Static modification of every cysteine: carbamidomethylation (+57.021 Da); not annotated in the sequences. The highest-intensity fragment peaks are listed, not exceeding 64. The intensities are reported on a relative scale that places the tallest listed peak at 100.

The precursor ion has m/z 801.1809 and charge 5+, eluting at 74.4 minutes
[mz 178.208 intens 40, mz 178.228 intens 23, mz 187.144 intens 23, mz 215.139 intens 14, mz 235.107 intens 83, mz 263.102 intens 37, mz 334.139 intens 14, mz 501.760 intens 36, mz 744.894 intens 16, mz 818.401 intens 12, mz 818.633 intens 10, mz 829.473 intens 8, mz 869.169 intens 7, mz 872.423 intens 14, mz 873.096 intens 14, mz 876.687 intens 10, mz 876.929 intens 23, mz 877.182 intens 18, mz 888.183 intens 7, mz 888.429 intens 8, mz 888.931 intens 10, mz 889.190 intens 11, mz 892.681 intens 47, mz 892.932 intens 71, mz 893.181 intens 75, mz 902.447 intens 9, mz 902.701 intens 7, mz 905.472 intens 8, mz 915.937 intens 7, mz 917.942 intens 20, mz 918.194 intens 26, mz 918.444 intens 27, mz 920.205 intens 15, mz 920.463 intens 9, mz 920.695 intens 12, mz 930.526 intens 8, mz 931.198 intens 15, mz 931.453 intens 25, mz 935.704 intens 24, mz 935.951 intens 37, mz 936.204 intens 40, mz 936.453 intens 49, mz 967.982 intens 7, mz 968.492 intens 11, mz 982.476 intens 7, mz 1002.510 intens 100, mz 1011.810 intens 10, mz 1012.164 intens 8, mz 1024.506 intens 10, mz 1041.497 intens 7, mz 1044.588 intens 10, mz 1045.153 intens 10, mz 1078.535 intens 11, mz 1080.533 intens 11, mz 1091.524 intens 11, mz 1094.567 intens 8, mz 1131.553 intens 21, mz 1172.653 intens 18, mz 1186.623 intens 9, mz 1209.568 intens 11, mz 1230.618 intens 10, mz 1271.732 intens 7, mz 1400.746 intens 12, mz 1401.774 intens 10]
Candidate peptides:
#1 DFATPSLHTSDQSPGK[+114.0429]HM[+15.9949]VTMDGVREEDLAPFSLR 90%
Modified residues: a diglycine remnant of ubiquitin on K16 and oxidation on M18
Elemental formula: C170H265N49O59S2
Error: -0.1 ppm
Matched intensity: 18%
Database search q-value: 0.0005
From protein: E3 ubiquitin-protein ligase RNF213 (RNF213, Q63HN8)
Protein's organism: Homo sapiens
Neutral mass: 4000.868 Da
Peaks accounted for: 235.11 [a2], 263.10 [b2], 918.44 [y16^2+], 744.89 [y13^2+], 334.14 [b3], 872.42 [y22^3+], 968.49 [y17^2+ 13C], 1045.15 [y27^3+], 1041.50 [y18^2+], 982.48 [y25^3+], 967.98 [y17^2+]

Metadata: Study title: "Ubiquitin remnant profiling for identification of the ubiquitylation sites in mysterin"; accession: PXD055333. Sample species: Homo sapiens. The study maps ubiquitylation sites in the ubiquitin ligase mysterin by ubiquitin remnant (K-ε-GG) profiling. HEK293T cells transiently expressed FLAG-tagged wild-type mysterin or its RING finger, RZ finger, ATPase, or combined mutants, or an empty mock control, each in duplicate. Sample conditions: strain: HEK293T; material: cells; genotype: mysterin RING finger and RZ finger mutant (H4014N/H4509A) overexpression; extract: K-ε-GG ubiquitin remnant peptide enrichment. Protein digestion was performed with trypsin. Instrument: Orbitrap Fusion Lumos, HCD.